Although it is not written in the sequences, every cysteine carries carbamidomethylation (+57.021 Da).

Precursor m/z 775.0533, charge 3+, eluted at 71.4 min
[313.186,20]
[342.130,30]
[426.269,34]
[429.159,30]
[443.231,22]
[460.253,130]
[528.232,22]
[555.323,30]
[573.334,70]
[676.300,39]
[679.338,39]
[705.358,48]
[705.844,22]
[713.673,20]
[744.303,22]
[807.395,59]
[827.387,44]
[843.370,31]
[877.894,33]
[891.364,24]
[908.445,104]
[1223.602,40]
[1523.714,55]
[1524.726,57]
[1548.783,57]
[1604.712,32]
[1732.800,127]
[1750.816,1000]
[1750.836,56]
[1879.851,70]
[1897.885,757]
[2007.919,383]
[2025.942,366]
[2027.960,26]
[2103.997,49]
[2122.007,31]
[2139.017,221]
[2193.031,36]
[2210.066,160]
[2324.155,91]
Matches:
- IAIQFPEDSVSEVTQNRFDK (confident, 99%)
Modified residues: none
Precursor mass error: -4.8 ppm
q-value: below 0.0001
Ions assigned:
1750.816,y15
1897.885,y16
2007.919,y17-H2O
2025.942,y17
2139.017,y18
2210.066,y19
460.253,internal AIQF
1732.800,y15-H2O
908.445,y7
573.334,b5
1879.851,y16-H2O
807.395,y6
1524.726,y13
705.358,y12(2+)
827.387,y14(2+)
1223.602,y10
2193.031,y19-NH3
426.269,b4
2122.007,y18-NH3
555.323,b5-H2O
342.130,internal PED
429.159,internal PEDS
313.186,internal AIQ

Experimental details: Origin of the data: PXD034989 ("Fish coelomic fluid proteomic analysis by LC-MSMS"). The protease here was trypsin. Which instrument? timsTOF Pro.